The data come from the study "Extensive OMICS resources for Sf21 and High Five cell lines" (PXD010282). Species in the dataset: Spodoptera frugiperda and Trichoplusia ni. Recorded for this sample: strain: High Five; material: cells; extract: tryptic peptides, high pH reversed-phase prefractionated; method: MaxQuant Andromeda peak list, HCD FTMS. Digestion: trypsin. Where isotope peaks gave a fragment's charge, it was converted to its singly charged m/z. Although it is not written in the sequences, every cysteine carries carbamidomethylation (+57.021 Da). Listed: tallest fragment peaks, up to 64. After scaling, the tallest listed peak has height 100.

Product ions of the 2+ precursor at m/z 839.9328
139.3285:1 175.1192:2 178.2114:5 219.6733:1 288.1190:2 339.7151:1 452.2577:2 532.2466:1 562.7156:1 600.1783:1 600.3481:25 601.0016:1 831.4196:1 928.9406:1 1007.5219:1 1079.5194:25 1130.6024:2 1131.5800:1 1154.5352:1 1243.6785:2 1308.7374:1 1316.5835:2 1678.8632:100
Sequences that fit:
#1 SAEMLYLRDPLNTR | uncertain
#2 SAEMLYIRDPLNTR | uncertain
Mass alone cannot separate the I and L versions.
Peak assignments under the best match:
139.3285 1 ?
175.1192 2 y1+
178.2114 5 ?
219.6733 1 ?
288.1190 2 b3+
339.7151 1 ?
452.2577 2 ?
532.2466 1 b5+
562.7156 1 ?
600.1783 1 ?
600.3481 25 y5+
601.0016 1 ?
831.4196 1 precursor-NH3++
928.9406 1 ?
1007.5219 1 ?
1079.5194 25 b9+
1130.6024 2 y9-NH3+
1131.5800 1 ?
1154.5352 1 ?
1243.6785 2 y10-NH3+
1308.7374 1 ?
1316.5835 2 ?
1678.8632 100 precursor+